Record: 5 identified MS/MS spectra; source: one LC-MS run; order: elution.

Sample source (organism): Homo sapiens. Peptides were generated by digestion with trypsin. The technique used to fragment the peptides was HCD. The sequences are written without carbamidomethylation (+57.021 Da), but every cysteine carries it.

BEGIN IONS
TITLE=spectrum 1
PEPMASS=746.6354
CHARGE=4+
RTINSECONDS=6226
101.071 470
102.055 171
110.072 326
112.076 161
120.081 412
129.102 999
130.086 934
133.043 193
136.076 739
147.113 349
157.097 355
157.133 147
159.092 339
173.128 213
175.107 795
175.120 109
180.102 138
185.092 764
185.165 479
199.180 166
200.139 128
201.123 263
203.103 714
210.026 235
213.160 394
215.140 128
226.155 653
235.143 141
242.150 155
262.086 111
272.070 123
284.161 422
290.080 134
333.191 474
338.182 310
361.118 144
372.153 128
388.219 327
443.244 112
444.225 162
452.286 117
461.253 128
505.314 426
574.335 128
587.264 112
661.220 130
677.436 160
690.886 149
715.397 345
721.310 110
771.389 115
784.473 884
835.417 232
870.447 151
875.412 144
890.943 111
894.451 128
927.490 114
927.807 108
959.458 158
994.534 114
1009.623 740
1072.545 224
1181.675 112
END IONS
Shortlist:
* TTVYQGHTALLQCEAQGDPKPLIQWK at M+1: 0.90
Chemical formula: C133H208N36O40S
Observed mass: 2982.512 Da (M+1 peak)
Ions assigned: {"101.07": "imm. Q", "102.06": "imm. E", "110.07": "imm. H", "129.10": "y1-H2O", "130.09": "y1-NH3", "133.04": "imm. C(cam)", "136.08": "imm. Y", "147.11": "y1", "159.09": "imm. W", "173.13": "internal TV-CO", "175.11": "a2", "185.09": "b2-H2O", "201.12": "internal TV", "203.10": "b2", "226.16": "internal PK", "242.15": "internal LQ", "262.09": "internal CE-CO", "272.07": "internal CE-H2O", "284.16": "b3-H2O", "290.08": "internal CE", "333.19": "y2", "361.12": "internal CEA", "372.15": "internal AQGD", "443.24": "y3-H2O", "444.23": "y3-NH3", "452.29": "internal PLIQ", "461.25": "y3", "505.31": "y8^2+", "574.34": "y4", "677.44": "internal PKPLIQ", "690.89": "y12^2+", "784.47": "y6", "835.42": "y14^2+", "890.94": "y15-NH3^2+", "894.45": "y23^3+", "927.49": "y24^3+", "959.46": "b9", "1009.62": "y8", "1072.55": "b10", "1181.68": "y10"}

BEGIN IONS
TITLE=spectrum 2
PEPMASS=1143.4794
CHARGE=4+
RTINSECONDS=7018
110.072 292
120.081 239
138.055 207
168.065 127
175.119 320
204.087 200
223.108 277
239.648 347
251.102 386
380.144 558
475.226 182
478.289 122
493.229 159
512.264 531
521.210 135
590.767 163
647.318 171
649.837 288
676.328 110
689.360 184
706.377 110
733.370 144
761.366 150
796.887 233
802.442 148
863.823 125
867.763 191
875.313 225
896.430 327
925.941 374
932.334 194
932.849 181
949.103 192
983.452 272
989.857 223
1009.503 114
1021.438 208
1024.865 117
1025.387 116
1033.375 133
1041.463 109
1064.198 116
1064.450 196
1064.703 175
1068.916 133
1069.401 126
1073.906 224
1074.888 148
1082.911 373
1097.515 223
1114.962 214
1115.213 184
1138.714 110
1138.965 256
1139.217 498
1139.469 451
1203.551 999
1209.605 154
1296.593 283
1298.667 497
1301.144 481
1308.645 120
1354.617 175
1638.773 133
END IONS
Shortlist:
* DSDGDGRGDACKDDFDHDSVPDIDDICPENVDISETDFRR at M+1: 0.90
Chemical formula: C184H277N55O78S2
Observed mass: 4569.888 Da (M+1 peak)
Ions assigned: {"110.07": "imm. H", "120.08": "imm. F", "175.12": "y1", "239.65": "y3^2+", "478.29": "y3", "512.26": "y8^2+", "676.33": "y11^2+", "863.82": "b16^2+", "875.31": "b9", "925.94": "y15^2+", "932.33": "b17^2+", "983.45": "y16^2+", "989.86": "b18^2+", "1024.87": "b19-NH3^2+", "1033.38": "b19^2+", "1073.91": "b20-H2O^2+", "1082.91": "b20^2+", "1097.52": "y18^2+", "1138.71": "precursor-H2O^4+", "1138.97": "precursor-NH3^4+", "1139.22": "precursor-NH3^4+ isotope", "1139.47": "precursor-NH3^4+ 2nd isotope", "1203.55": "y20^2+", "1296.59": "y22^2+"}

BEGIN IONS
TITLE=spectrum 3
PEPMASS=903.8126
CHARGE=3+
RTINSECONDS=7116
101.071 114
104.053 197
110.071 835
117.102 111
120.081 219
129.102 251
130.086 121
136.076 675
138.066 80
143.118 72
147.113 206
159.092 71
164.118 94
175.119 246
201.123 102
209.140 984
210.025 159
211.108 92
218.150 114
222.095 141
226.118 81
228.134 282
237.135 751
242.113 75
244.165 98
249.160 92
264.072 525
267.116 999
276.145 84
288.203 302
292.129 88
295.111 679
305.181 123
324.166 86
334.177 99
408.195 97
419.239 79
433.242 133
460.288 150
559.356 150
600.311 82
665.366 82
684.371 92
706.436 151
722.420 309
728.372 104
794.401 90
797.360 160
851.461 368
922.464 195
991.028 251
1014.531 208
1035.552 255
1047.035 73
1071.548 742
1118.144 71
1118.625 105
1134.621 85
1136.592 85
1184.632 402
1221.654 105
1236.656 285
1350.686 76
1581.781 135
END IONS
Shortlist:
* HVSLYQPQLATRPWIQDIEGASAK at M+1: 0.90
Chemical formula: C122H190N34O36
Observed mass: 2708.416 Da (M+1 peak)
Ions assigned: {"101.07": "imm. Q", "110.07": "imm. H", "129.10": "y1-H2O", "130.09": "y1-NH3", "136.08": "imm. Y", "147.11": "y1", "159.09": "imm. W", "201.12": "y2-NH3", "209.14": "a2", "218.15": "y2", "237.14": "b2", "305.18": "y3", "324.17": "b3", "419.24": "b4-H2O", "433.24": "y5", "600.31": "b5", "728.37": "b6", "991.03": "y18^2+", "1136.59": "y20^2+", "1236.66": "y22^2+"}

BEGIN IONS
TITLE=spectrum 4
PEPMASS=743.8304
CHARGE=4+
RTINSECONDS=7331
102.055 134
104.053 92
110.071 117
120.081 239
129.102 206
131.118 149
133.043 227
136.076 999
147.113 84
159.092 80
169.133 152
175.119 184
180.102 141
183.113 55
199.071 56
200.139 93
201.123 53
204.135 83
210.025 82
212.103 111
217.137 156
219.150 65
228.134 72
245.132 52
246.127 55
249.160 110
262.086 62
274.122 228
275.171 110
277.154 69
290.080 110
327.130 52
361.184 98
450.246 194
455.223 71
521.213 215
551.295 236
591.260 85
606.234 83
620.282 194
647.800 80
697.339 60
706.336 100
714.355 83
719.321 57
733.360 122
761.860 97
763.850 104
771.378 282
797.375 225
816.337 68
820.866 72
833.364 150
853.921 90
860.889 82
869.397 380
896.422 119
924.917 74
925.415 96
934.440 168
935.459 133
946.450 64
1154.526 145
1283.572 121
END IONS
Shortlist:
* LCMGSGLNLCEPNN[Deamidated]KEGYYGYTGAFR: 0.90
* LCMGSGLNLCEPN[Deamidated]NKEGYYGYTGAFR: 0.10
Localization is not certain.
Chemical formula: C128H190N34O42S3
Observed mass: 2971.292 Da
Ions assigned (best match): {"102.06": "imm. E", "104.05": "imm. M", "120.08": "imm. F", "133.04": "imm. C(cam)", "136.08": "imm. Y", "175.12": "y1", "200.14": "internal LN-CO", "212.10": "internal PN", "228.13": "internal LN", "246.13": "a2", "262.09": "internal CE-CO", "274.12": "b2", "290.08": "internal CE", "327.13": "internal PNN[Deamidated]", "450.25": "y4", "455.22": "internal PNN[Deamidated]K", "551.30": "y5", "606.23": "b6", "706.34": "y12^2+", "714.36": "y6", "719.32": "b7", "763.85": "y13^2+", "771.38": "y7", "816.34": "b8-NH3", "820.87": "y14^2+", "833.36": "b8", "860.89": "y15-NH3^2+", "869.40": "y15^2+", "924.92": "y16-H2O^2+", "925.42": "y16-H2O^2+ isotope", "934.44": "y8", "946.45": "b9", "1154.53": "y10", "1283.57": "y11"}

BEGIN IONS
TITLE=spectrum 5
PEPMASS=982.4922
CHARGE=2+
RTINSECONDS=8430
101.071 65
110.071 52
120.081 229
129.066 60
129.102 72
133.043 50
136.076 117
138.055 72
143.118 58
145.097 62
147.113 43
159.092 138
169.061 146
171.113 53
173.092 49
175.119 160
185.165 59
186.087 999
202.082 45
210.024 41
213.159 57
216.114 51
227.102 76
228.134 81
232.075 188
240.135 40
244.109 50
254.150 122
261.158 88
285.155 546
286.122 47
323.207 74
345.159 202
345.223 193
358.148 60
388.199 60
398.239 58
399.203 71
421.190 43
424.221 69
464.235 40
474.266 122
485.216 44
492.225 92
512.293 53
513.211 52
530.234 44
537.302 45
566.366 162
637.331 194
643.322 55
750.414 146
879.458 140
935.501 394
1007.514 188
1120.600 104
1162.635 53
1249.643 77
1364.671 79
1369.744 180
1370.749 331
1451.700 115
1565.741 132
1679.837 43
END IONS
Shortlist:
* GQVLNSDELQELYEGLR at M+1: 0.90
Chemical formula: C84H135N23O31
Observed mass: 1962.970 Da (M+1 peak)
Ions assigned: {"101.07": "imm. Q", "136.08": "imm. Y", "143.12": "internal GL-CO", "169.06": "b2-NH3", "171.11": "internal GL", "175.12": "y1", "185.17": "internal VL-CO", "186.09": "b2", "202.08": "internal NS", "213.16": "internal VL", "228.13": "internal QV", "285.16": "b3", "345.22": "y3", "398.24": "b4", "474.27": "y4", "637.33": "y5", "750.41": "y6", "879.46": "y7", "1007.51": "y8", "1120.60": "y9", "1249.64": "y10", "1364.67": "y11", "1451.70": "y12", "1565.74": "y13"}